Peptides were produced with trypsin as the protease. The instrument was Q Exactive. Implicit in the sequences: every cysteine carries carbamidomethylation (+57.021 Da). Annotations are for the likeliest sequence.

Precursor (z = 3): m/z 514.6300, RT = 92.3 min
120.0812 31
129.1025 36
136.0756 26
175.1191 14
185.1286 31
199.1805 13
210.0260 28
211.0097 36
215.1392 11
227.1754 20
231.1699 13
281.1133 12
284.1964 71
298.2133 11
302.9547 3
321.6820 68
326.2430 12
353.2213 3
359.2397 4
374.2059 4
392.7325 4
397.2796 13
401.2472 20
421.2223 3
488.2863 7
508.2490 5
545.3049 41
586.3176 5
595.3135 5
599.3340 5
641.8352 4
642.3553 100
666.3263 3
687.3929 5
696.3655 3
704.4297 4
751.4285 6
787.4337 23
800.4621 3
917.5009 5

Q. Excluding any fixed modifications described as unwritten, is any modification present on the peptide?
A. No.

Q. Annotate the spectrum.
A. 642.3553 -> y6 | 321.6820 -> y6++ | 545.3049 -> y5 | 185.1286 -> int. LA | 136.0756 -> imm(Y) | 787.4337 -> b7 | 175.1191 -> y1 | 488.2863 -> y4 | 687.3929 -> y12++ | 359.2397 -> y3 | 374.2059 -> int. PYI

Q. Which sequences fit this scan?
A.
1. APYIKDVLPGELAR [near certain]

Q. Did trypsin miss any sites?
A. The number of missed sites is 1: after K5.